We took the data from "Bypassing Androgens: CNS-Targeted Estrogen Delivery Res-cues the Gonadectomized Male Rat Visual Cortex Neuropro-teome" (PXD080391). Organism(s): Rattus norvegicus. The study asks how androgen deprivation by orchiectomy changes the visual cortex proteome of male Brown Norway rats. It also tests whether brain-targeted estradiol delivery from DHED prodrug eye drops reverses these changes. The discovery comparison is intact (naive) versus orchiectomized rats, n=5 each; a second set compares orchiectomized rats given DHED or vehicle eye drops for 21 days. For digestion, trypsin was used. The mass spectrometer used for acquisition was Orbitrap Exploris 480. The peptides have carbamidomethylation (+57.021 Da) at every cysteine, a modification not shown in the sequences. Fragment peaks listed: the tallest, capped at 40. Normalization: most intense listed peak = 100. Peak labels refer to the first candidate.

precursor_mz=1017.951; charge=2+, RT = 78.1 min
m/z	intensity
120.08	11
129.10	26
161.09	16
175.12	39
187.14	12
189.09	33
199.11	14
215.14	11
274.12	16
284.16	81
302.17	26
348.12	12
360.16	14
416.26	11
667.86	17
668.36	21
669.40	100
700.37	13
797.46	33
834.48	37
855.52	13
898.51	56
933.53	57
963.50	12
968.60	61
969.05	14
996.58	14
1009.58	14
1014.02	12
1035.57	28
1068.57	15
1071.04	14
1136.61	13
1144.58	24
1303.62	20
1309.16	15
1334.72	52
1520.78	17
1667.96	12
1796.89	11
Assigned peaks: 1303.62 = y11 | 274.12 = b2 +SW | 129.10 = y1-H2O
Rank 1: SWEDVDPDVCSLDEQLK - uncertain, 60%
Precursor neutral mass: 2033.887 Da
Likely also present: STLMDTLFNTKFEGEPTTHTQPGVQLR (3+, m/z 1016.84): 175.12 = y1 | 189.09 = b2 | 302.17 = b3 | 416.26 = y3 | 669.40 = y6 | 797.46 = y7 | 898.51 = y8 | 1035.57 = y9 | 1136.61 = y10 | 1334.72 = y12 | 1520.78 = y14 | 1796.89 = y16